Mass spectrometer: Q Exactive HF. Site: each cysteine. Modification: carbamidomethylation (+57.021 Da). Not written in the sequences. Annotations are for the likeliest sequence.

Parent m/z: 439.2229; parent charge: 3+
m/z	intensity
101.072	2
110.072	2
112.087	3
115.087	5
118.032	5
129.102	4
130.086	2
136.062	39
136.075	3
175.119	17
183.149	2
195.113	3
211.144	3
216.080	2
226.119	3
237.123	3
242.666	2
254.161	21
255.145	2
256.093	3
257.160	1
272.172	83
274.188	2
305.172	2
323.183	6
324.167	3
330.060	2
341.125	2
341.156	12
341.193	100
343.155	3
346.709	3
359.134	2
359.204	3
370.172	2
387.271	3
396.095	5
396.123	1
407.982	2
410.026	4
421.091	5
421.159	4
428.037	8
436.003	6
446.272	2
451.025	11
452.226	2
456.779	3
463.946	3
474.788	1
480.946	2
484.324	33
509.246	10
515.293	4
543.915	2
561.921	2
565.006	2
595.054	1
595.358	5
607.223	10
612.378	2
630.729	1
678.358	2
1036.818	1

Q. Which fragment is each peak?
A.
  175.119 y1 +R
  274.188 y2 +V
  387.271 y3 +L
  484.324 y4 +P
  242.666 y4^2
  612.378 y5 +Q
  254.161 b2 +RP
  421.159 b3 +S[Phospho]
  607.223 b5 +EG
  257.160 y2-NH3
  595.358 y5-NH3
  346.709 y6-NH3^2
  323.183 b3-H3PO4
  452.226 b4-H3PO4
  509.246 b5-H3PO4
  101.072 imm(Q)
  112.087 imm(R-NH3)

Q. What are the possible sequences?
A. RPS[Phospho]EGPQPLVR - very strong, 99%

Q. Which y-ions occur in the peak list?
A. y1, y2, y3, y4 and y5.

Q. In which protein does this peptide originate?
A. Calmodulin-regulated spectrin-associated protein 1 (CAMSAP1, Q5T5Y3), residues 627 to 637.

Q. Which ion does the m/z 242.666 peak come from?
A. The signal at m/z 242.666 is annotated y4^2: the last 4 residues (PLVR), charge 2+.

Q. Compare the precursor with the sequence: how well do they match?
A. Calculated m/z: 439.2221; error: +1.8 ppm.